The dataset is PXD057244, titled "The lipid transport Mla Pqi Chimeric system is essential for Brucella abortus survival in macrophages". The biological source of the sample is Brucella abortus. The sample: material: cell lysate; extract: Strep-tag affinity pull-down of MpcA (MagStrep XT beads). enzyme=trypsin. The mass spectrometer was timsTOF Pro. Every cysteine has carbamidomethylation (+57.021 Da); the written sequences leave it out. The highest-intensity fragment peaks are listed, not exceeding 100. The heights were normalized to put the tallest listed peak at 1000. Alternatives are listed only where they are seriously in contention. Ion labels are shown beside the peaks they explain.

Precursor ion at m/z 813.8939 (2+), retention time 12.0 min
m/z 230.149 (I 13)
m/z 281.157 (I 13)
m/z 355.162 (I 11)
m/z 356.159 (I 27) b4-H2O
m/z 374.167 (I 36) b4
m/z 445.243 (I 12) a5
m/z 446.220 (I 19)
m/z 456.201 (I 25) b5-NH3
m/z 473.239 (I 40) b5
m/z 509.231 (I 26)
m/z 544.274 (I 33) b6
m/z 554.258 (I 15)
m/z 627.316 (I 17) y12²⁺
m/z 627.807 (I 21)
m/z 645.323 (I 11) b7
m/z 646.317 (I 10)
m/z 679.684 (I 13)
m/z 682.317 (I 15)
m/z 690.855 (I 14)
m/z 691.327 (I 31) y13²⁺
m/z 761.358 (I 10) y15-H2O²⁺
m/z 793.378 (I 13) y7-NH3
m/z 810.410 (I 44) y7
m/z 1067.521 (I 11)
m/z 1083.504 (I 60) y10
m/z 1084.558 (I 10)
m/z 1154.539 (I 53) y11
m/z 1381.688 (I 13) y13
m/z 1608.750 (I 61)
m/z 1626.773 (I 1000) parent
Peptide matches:
#1 SGTQVATGDTGRYDAK, 90%
Formula: C66H107N21O27
Theoretical neutral mass: 1625.7645 Da
Precursor error: +5.4 ppm
Share of listed intensity explained: 85%
Backbone bonds with an ion: 6 of 15
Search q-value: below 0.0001
Precursor neutral mass: 1625.773 Da